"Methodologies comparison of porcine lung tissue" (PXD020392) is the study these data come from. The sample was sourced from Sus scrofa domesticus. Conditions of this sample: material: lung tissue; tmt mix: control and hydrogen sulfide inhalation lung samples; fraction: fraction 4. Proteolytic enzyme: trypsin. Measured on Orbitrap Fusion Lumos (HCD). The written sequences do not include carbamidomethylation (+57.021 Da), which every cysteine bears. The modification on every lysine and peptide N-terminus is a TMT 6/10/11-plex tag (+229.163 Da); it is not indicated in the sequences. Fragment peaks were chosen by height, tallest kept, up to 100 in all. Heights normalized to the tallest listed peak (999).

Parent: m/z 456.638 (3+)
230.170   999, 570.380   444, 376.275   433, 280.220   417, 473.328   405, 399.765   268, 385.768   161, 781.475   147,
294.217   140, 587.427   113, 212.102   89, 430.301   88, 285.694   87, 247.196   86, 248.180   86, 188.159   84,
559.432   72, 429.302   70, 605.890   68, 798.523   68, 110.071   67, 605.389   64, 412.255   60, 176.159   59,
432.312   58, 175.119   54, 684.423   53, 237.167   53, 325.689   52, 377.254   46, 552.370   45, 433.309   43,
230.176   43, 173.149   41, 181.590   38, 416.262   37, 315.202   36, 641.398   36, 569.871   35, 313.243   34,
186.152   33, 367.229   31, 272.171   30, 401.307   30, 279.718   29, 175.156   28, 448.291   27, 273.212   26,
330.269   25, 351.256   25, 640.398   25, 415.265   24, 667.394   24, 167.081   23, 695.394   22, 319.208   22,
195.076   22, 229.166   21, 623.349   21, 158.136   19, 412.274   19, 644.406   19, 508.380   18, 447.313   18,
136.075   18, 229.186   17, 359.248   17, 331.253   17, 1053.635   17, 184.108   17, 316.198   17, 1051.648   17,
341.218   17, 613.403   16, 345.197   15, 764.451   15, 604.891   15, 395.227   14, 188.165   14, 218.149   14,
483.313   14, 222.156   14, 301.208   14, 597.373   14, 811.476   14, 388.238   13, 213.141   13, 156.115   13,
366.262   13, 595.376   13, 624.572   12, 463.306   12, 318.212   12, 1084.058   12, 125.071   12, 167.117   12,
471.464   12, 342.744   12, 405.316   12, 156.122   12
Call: KPGGPPK, strong
Modifications: only the fixed ones
Elemental formula: C55[13C]12H113N12[15N]3O14
Calculated mass: 1366.8905 Da
Cleavages seen: 5 of 6
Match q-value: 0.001
Precursor neutral mass: 1366.892 Da
Peptide ends: one end was not made by the enzyme
Explained peaks: 376.275 (y1); 473.328 (y2); 237.167 (y2^2+); 570.380 (y3); 285.694 (y3^2+); 684.423 (y5); 781.475 (y6); 587.427 (b1); 294.217 (b1^2+); 342.744 (b2^2+); 798.523 (b4); 399.765 (b4^2+); 448.291 (b5^2+); 359.248 (y1-NH3); 552.370 (y3-H2O); 667.394 (y5-NH3); 764.451 (y6-NH3); 559.432 (a1); 212.102 (int(PGG)); 230.170 (intact tag)